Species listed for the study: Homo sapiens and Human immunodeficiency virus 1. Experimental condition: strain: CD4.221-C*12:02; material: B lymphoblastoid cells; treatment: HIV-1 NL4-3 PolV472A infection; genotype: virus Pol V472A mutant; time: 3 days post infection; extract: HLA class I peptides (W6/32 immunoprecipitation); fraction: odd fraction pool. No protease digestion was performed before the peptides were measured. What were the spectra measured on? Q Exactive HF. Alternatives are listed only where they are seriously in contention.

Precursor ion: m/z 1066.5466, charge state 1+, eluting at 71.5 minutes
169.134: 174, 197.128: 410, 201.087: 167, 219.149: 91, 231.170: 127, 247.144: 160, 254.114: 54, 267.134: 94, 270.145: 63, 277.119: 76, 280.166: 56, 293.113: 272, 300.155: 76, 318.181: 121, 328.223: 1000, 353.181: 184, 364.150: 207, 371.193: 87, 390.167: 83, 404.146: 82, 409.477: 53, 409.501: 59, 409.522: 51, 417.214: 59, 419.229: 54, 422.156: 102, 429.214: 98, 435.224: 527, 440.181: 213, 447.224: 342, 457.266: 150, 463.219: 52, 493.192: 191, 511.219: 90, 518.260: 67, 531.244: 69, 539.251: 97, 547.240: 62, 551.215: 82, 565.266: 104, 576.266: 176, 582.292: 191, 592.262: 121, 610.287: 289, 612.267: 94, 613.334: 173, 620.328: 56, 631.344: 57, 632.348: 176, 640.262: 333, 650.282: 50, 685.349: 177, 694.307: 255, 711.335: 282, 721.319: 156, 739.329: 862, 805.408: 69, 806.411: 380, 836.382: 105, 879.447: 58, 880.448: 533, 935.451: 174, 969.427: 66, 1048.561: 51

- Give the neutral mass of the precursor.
  1065.539 Da, from (m/z − 1.00728) × 1.

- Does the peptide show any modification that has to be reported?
  No, none.

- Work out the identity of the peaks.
  231.170 y2, 328.223 y3, 457.266 y4, 620.328 y5, 247.144 b2, 318.181 b3, 447.224 b4, 610.287 b5, 739.329 b6, 836.382 b7, 935.451 b8, 429.214 b4-H2O, 721.319 b6-H2O, 219.149 a2, 419.229 a4, 582.292 a5, 711.335 a6, 300.155 int. VAE, 364.150 int. AEY, 390.167 int. YEP, 404.146 int. EYE-H2O, 422.156 int. EYE, 463.219 int. VAEY, 493.192 int. AEYE

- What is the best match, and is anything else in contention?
  FVAEYEPVL (0.99)